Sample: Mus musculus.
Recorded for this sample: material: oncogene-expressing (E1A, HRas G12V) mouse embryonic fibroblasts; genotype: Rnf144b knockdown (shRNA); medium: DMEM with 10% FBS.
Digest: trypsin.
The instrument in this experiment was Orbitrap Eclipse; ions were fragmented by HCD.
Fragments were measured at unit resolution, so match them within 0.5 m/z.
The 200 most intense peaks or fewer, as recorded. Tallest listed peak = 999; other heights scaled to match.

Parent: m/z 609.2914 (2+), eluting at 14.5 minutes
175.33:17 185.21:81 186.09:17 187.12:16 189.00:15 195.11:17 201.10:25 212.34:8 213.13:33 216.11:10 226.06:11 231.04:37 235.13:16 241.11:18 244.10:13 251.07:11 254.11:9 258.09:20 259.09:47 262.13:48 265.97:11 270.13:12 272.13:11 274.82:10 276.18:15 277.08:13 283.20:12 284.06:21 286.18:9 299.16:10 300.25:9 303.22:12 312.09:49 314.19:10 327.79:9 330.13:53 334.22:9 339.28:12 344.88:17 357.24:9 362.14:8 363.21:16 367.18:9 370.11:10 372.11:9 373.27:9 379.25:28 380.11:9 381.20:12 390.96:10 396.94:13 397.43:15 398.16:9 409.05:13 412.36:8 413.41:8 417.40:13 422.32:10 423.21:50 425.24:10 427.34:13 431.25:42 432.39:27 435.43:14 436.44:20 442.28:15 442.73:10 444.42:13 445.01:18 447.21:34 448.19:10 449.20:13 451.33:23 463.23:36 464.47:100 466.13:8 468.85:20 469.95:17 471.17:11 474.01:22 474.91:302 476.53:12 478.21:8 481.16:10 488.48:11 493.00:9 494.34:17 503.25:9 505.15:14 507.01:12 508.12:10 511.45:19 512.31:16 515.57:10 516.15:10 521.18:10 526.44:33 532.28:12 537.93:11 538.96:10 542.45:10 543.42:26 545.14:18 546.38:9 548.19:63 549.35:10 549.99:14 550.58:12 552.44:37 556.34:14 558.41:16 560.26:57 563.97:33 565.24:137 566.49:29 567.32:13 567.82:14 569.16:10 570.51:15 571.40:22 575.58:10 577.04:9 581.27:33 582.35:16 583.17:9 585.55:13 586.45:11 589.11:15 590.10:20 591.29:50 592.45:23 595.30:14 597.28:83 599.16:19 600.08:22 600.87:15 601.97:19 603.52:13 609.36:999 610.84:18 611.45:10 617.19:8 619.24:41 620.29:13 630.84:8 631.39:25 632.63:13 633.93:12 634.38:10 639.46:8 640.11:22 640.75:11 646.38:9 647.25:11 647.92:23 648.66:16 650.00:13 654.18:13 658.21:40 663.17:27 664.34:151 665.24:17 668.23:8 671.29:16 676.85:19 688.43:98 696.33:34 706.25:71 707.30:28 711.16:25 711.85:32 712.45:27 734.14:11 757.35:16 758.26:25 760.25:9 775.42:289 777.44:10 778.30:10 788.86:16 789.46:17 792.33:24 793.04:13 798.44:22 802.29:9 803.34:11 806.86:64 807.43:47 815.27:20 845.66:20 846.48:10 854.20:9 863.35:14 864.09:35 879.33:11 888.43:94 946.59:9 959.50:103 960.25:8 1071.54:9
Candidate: EEALSQEQQR, firm, 99%
PTMs: none | Elemental formula: C48H80N16O21 | Error: -0.1 ppm | Intensity explained: 16% | Bonds covered: 7 of 9 | Measured neutral mass: 1216.568 Da | Stretches of unproven order: Q9-R10
Interpreted peaks:
a(2) 231.04
b(2)-H2O 241.11
b(2) 259.09
y(2) 303.22
b(3)-H2O 312.09
b(3) 330.13
b(4)-H2O 425.24
y(3) 431.25
y(4) 560.26
b(6) 658.21
y(5) 688.43
y(6) 775.42
y(7) 888.43
y(8) 959.50